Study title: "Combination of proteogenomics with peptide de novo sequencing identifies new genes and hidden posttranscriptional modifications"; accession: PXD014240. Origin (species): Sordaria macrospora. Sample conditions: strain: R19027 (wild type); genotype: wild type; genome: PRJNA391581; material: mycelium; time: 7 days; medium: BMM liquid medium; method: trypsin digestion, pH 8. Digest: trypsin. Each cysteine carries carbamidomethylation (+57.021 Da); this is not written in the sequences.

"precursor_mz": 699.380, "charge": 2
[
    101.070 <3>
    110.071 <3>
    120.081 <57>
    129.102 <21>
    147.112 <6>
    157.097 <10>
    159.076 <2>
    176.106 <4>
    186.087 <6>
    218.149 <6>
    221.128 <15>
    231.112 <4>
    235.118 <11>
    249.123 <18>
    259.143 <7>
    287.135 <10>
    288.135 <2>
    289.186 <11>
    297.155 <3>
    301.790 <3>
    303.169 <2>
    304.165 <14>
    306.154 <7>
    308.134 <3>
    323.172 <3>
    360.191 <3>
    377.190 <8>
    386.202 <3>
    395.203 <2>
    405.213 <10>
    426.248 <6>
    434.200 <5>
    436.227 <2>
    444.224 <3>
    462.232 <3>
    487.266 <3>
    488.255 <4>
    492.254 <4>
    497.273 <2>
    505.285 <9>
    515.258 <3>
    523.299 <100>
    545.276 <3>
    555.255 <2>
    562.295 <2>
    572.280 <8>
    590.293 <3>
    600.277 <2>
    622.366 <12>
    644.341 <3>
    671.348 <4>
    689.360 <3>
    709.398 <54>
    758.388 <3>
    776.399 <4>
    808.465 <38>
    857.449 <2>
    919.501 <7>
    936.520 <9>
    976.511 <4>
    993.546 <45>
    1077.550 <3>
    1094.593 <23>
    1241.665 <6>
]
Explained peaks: 523.30 (y5+), 120.08 (immonium F), 709.40 (y7+), 993.55 (y10+), 808.47 (y8+), 1094.59 (y11+), 129.10 (a2+), 249.12 (FT internal), 221.13 (FT-CO internal), 304.17 (b3+), 622.37 (y6+), 235.12 (PH internal), 289.19 (y3+), 287.14 (TGQ internal), 405.21 (b4+), 157.10 (b2+), 936.52 (y9+), 377.19 (PHAA internal), 572.28 (b6-H2O+), 919.50 (y9-NH3+), 306.15 (PHA internal), 426.25 (y4+), 218.15 (y2+), 186.09 (GQ internal), 1241.67 (y12+), 147.11 (y1+), 434.20 (FTGQ internal), 976.51 (y10-NH3+), 776.40 (b8+), 231.11 (FT-H2O internal), 671.35 (b7-H2O+), 758.39 (b8-H2O+), 110.07 (immonium H), 101.07 (immonium Q), 444.22 (b5-H2O+), 462.23 (b5+), 689.36 (b7+), 386.20 (TGQV internal), 590.29 (b6+), 497.27 (y10++), 562.30 (a6+), 159.08 (TG internal), 857.45 (b9-H2O+)
Possible sequences:
  GVFTGQVSVPHAAK (0.99)
Calculated monoisotopic mass: 1396.7463 Da | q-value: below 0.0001